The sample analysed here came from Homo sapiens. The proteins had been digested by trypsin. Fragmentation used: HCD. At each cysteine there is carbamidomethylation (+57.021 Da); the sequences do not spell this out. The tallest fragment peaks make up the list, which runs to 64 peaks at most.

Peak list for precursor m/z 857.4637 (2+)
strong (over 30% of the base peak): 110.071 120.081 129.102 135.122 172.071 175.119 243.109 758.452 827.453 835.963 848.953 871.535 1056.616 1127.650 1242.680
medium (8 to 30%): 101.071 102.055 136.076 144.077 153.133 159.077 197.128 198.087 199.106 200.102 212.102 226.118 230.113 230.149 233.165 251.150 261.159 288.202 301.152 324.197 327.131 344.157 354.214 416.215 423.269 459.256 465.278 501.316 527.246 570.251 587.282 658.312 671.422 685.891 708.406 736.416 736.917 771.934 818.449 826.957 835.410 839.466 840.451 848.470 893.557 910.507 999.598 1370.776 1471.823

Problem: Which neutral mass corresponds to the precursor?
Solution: M = (m/z − 1.00728) × 2 = 1712.913 Da.

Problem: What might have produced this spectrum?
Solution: {"[Carbamyl]-QATKDAGQISGLNVLR": "99%"}

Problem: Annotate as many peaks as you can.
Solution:
immonium Q: 101.071
a1: 144.077
b1: 172.071
y1: 175.119
TK internal: 230.149
b2: 243.109
y2: 288.202
b3-17: 327.131
b3: 344.157
ATKD internal: 416.215
y4: 501.316
b5-17: 570.251
b5: 587.282
b6: 658.312
y6: 671.422
y13^2+: 685.891
y14^2+: 736.416
y14^2+ M+1: 736.917
y7: 758.452
y15^2+: 771.934
precursor-17^2+: 848.953
y8: 871.535
y9: 999.598
y10: 1056.616
y11: 1127.650
y12: 1242.680
y13: 1370.776
y14: 1471.823

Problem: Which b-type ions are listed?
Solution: b1, b2, b3, b5 and b6.

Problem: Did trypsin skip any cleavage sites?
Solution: The missed-cleavage count is 1, with no cut after K4.

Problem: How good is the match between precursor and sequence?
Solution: The expected m/z is 857.4657, making the error -2.4 ppm.

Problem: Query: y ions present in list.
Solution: y1, y2, y4, y6, y7, y8, y9, y10, y11, y12, y13, y14 and y15.